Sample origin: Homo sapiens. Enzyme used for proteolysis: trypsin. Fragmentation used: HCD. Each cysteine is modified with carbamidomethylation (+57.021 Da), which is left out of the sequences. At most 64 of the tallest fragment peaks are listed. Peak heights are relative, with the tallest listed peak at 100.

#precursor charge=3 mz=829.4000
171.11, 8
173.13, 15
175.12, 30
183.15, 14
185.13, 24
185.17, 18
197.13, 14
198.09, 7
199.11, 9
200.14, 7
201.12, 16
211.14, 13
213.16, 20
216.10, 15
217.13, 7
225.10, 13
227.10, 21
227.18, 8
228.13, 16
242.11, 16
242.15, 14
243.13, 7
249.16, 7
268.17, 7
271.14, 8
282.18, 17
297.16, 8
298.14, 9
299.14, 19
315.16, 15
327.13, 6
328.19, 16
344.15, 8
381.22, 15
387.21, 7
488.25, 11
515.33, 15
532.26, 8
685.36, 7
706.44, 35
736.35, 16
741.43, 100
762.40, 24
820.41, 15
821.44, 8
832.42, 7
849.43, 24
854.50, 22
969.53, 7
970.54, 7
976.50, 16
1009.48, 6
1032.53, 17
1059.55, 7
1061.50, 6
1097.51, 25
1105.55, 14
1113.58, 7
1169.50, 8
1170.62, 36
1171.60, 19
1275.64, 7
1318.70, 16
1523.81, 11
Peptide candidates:
1. SHHGLGFLCCFGGSDIPEINLR: very strong, 99%
Theoretical neutral mass: 2485.1631 Da; Mass error: +6.1 ppm; From protein: Disheveled-associated activator of morphogenesis 2 (DAAM2, Q86T65); Taxon: Homo sapiens; Neutral mass: 2485.178 Da; Stretches of unproven order: S1-H2, H3-L5, G6-F7, G13-S14, P17-E18, I19-L21
Peak identities:
175.12  y1
515.33  y4
741.43  y6
854.50  y7
969.53  y8
1113.58  y10
1170.62  y11
225.10  b2
532.26  b5
736.35  b7
849.43  b8
1009.48  b9
1169.50  b10
344.15  b3-18
821.44  a8
228.13  GLG internal
970.54  y8 13C